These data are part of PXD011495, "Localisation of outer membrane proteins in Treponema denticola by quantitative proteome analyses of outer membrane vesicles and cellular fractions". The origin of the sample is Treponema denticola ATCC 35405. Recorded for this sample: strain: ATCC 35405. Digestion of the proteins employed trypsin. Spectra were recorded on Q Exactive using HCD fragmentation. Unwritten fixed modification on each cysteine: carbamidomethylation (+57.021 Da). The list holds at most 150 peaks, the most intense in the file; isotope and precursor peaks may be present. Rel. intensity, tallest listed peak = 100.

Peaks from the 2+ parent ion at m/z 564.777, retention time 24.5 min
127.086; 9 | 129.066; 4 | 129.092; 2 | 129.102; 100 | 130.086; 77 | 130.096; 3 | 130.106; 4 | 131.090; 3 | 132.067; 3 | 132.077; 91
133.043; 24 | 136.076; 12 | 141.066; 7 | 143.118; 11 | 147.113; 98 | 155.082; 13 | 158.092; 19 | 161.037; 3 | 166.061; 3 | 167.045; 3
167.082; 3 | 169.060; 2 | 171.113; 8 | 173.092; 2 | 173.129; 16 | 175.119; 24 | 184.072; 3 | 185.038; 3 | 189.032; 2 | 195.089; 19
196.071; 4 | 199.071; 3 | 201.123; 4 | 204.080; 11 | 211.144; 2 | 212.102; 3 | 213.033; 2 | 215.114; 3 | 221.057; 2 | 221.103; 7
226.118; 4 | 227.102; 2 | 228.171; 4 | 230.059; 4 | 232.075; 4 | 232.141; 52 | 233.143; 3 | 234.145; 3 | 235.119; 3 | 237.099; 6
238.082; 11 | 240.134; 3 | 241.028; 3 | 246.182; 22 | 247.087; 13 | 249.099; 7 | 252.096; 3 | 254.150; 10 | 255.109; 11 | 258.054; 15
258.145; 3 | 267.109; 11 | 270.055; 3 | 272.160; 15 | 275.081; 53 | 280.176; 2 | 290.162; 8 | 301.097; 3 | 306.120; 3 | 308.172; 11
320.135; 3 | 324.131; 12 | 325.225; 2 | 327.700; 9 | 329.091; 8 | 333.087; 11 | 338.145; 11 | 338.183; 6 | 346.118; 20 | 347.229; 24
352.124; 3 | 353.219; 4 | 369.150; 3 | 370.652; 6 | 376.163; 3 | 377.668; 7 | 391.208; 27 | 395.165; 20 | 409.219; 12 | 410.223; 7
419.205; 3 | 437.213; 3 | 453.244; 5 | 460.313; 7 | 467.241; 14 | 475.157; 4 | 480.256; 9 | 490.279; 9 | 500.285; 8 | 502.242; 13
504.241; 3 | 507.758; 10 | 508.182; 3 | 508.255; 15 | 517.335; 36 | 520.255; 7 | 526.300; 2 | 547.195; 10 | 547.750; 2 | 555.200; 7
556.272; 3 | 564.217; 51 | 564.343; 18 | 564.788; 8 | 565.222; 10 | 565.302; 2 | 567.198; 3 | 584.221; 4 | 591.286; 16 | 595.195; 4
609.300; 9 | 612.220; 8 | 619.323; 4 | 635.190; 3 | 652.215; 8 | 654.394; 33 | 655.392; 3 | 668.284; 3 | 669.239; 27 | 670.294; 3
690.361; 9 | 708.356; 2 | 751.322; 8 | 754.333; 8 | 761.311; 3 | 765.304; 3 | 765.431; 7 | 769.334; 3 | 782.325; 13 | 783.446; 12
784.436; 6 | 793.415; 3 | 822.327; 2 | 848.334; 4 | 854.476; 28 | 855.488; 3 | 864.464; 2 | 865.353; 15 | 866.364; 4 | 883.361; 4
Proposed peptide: NCAEHGITVK (near certain, 99%)
Modified residues: only the fixed ones; Elemental formula: C46H77N15O16S; Share of listed intensity explained: 48%; From protein: P-type Zn(2+) transporter (TDE_0473, Q73QH0); Protein positions: 361-370; Protein's organism: Treponema denticola
Assignments: 129.102: y1-H2O+, 147.113: y1+, 130.086: y1-NH3+, 275.081: b2+, 517.335: y5+, 654.394: y6+, 854.476: y8+, 669.239: b6+, 133.043: immonium C(cam), 347.229: y3+, 246.182: y2+, 395.165: int(AEHG), 346.118: b3+, 258.054: b2-NH3+, 272.160: int(GIT), 247.087: a2+, 782.325: b7+, 409.219: int(HGIT), 324.131: int(EHG), 308.172: int(HGI), 338.145: int(AEH), 254.150: int(GIT-H2O), 507.758: y9++, 327.700: y6++, 754.333: a7+, 612.220: b5+, 329.091: b3-NH3+, 652.215: b6-NH3+, 410.223: int(HGIT) isotope, 765.431: y7-H2O+, 460.313: y4+, 595.195: b5-NH3+, 130.106: y1-H2O+ isotope, 475.157: b4+, 228.171: y2-H2O+, 584.221: a5+, 306.120: int(EHG-H2O), 320.135: int(AEH-H2O), 437.213: int(EHGI), 131.090: y1-NH3+ isotope, 655.392: y6+ isotope, 765.304: b7-NH3+